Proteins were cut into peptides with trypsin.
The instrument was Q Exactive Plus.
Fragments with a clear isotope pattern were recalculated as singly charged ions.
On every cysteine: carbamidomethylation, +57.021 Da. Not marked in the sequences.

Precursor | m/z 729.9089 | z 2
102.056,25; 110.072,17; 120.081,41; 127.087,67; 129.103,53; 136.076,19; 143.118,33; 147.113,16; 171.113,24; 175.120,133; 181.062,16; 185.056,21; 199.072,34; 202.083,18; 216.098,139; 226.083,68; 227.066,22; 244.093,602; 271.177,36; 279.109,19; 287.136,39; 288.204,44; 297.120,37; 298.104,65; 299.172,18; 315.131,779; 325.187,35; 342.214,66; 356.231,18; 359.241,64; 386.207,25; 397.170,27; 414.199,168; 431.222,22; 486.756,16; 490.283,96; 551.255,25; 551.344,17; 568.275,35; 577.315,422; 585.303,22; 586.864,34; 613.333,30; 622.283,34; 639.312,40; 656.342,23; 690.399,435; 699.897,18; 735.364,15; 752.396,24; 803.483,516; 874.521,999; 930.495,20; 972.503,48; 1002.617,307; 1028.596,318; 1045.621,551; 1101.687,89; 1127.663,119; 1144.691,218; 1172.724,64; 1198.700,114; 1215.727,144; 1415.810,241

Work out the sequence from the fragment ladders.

The precursor sits at m/z 729.9089 with charge 2+, so the neutral mass is 1457.803 Da.

y series, read from the C-terminus, starting from water plus a proton (19.018):
y1 175.120: +156.102 = R
y2 288.204: +113.084 = L/I
y3 359.241: +71.037 = A
y4 490.283: +131.042 = M
y5 577.315: +87.032 = S
y6 690.399: +113.084 = L/I
y7 803.483: +113.084 = L/I
y8 874.521: +71.038 = A
y9 1045.621: +171.100 = K(+43.01)
y10 1144.691: +99.070 = V
y11 1215.727: +71.036 = A
Whole peptide (MH+) minus the last y ion: 243.08 = a gap, perhaps D + Q, or E + N, or G + W

Beginning at a proton (1.007), read the b ions from the N-terminus:
b2 244.093: +243.086 = a gap, perhaps D + Q, or E + N, or G + W
b3 315.131: +71.038 = A
b4 414.199: +99.068 = V
b5 585.303: +171.104 = K(+43.01)
b6 656.342: +71.039 = A

These singly charged ions give only part of the sequence: [gap 243.086]AVK(carb)ALLSMALR. I and L are not distinguished.

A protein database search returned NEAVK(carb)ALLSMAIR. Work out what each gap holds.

243.086: NE, 243.086 by calculation
Total: 1457.802 Da calculated, 1457.803 Da from the precursor.

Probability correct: 90%
Peak labels:
175.12,y1
288.20,y2
359.24,y3
490.28,y4
577.32,y5
690.40,y6
803.48,y7
874.52,y8
1045.62,y9
1144.69,y10
1215.73,y11
244.09,b2
315.13,b3
414.20,b4
585.30,b5
656.34,b6
271.18,y2-NH3
342.21,y3-NH3
1028.60,y9-NH3
1127.66,y10-NH3
1198.70,y11-NH3
226.08,b2-H2O
227.07,b2-NH3
297.12,b3-H2O
298.10,b3-NH3
397.17,b4-NH3
568.28,b5-NH3
639.31,b6-NH3
752.40,b7-NH3
216.10,a2
287.14,a3
386.21,a4
143.12,internal-AV-CO
171.11,internal-AV
356.23,internal-K(carb)AL
102.06,Imm-E